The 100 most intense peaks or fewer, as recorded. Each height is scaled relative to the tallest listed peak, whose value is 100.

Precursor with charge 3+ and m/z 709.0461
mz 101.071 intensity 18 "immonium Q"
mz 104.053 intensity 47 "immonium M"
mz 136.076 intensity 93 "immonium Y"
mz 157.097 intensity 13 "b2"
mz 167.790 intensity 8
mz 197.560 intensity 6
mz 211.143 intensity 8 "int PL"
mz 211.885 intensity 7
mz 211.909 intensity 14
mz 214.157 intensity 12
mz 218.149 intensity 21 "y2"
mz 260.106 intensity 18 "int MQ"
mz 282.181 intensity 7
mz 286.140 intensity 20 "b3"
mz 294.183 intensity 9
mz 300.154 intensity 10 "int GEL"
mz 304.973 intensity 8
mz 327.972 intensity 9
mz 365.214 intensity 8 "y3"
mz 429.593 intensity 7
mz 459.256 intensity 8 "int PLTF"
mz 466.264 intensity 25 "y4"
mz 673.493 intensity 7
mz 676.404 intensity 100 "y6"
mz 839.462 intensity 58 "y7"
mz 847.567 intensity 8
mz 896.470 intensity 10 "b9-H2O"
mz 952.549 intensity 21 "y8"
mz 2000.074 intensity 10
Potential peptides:
- VGELIDSSIMQLYPLTFAK | 90%
Molecular formula: C98H157N21O29S
Error: -0.6 ppm
Matched intensity: 81%
Precursor neutral mass: 2124.116 Da
Order taken from the database: V1-G2, L4-Q11, P14-L15, A18-K19

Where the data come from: Sample species: Bacillus subtilis subsp. subtilis str. 168. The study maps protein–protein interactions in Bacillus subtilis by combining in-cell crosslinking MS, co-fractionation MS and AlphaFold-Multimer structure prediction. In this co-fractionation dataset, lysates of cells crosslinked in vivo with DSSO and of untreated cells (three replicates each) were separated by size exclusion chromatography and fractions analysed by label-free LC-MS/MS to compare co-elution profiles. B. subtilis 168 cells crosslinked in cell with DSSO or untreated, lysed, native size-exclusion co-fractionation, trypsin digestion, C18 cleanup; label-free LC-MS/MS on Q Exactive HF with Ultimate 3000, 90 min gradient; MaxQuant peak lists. The sample: strain: 168. Protease for the digest: trypsin.